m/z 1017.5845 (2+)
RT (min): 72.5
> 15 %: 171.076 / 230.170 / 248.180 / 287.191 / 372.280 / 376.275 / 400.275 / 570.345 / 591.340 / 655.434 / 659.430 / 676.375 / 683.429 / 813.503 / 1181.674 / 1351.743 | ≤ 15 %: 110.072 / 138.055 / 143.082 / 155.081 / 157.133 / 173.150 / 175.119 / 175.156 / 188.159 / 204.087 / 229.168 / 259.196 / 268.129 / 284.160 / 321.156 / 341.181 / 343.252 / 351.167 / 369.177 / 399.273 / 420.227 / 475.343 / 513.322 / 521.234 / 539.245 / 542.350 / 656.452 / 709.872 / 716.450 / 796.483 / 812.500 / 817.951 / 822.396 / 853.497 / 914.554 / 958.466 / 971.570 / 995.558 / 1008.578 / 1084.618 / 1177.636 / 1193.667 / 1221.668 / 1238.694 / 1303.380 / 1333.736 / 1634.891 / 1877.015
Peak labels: 376.275 -> y1 +K(tmt), 475.343 -> y2 +V, 659.430 -> y4 +PS, 716.450 -> y5 +G, 813.503 -> y6 +P, 914.554 -> y7 +T, 971.570 -> y8 +G, 1084.618 -> y9 +P(ox), 1181.674 -> y10 +P, 591.340 -> y10²⁺, 1238.694 -> y11 +G, 1351.743 -> y12 +P(ox), 676.375 -> y12²⁺, 1634.891 -> y15 +P(ox)GL, 817.951 -> y15²⁺, 287.191 -> b1 +(tmt)-G, 400.275 -> b2 +I, 513.322 -> b3 +P(ox), 570.345 -> b4 +G, 683.429 -> b5 +L, 796.483 -> b6 +P(ox), 853.497 -> b7 +G, 1221.668 -> b11, 1333.736 -> y12-H2O, 259.196 -> a1, 372.280 -> a2, 542.350 -> a4, 655.434 -> a5, 1193.667 -> a11, 1008.578 -> precursor-H2O²⁺, 143.082 -> int P(ox)G-CO, 155.081 -> int GP, 171.076 -> int P(ox)G, 268.129 -> int P(ox)GP, 284.160 -> int IP(ox)G, 341.181 -> int GLP(ox)G, 369.177 -> int PP(ox)GT, 539.245 -> int P(ox)GPP(ox)GT, 230.170 -> tag ion
Sequences that fit: {"(tmt)-GIP(ox)GLP(ox)GPP(ox)GTPGPSVK(tmt)": "fairly high"}
Modified residues: a TMT 6/10/11-plex tag on the N-terminus, oxidation on P3, oxidation on P6, oxidation on P9 and a TMT 6/10/11-plex tag on K17 | Molecular formula: C86[13C]8H154N20[15N]2O27 | Protein: Protein HP-20 homolog (Q2KIT0) | Species: Bos taurus | Precursor neutral mass: 2033.154 Da

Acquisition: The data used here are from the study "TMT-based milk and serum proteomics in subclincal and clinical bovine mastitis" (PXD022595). The sample was prepared from Bos taurus. Naturally occurring bovine mastitis was studied by quantifying milk and serum proteome changes in healthy cows, cows with subclinical mastitis and cows with clinical mastitis. Samples from individual cows were TMT sixplex labelled together with a pooled internal standard and analysed by shotgun LC-MS/MS; these runs are the serum sets. Recorded for this sample: material: serum. The protease here was trypsin. Instrument for these spectra: Q Exactive.